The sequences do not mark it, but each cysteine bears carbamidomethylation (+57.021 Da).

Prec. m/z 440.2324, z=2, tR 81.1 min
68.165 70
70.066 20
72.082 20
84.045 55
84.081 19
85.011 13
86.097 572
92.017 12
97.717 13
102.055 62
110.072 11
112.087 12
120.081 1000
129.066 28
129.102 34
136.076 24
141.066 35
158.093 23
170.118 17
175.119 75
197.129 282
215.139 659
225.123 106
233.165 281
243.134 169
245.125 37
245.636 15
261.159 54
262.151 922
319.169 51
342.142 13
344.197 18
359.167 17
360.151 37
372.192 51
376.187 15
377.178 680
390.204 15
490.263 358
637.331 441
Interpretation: ELFIDSR (0.99)
Molecular formula: C39H62N10O13; Monoisotopic mass: 878.4498 Da; Error: +0.5 ppm; Share of listed intensity explained: 90%; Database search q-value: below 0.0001; Taxon: Staphylococcus aureus; Observed mass: 878.450 Da
Marked peaks:
175.119  y1 +R
262.151  y2 +S
377.178  y3 +D
490.263  y4 +I
245.636  y4^2+
637.331  y5 +F
319.169  y5^2+
243.134  b2 +EL
390.204  b3 +F
158.093  y1-NH3
245.125  y2-NH3
359.167  y3-H2O
360.151  y3-NH3
225.123  b2-H2O
372.192  b3-H2O
102.055  a1
215.139  a2
233.165  internal LF-CO
261.159  internal LF
376.187  internal FID
84.045  imm(E-H2O)
86.097  imm(L/I)
112.087  imm(R-NH3)
120.081  imm(F)

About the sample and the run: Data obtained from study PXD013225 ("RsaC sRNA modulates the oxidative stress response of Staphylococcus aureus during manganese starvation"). The sample was prepared from Staphylococcus aureus. Sample details: material: cytoplasmic proteins; method: label-free nanoLC-MS/MS. Enzyme used for proteolysis: trypsin.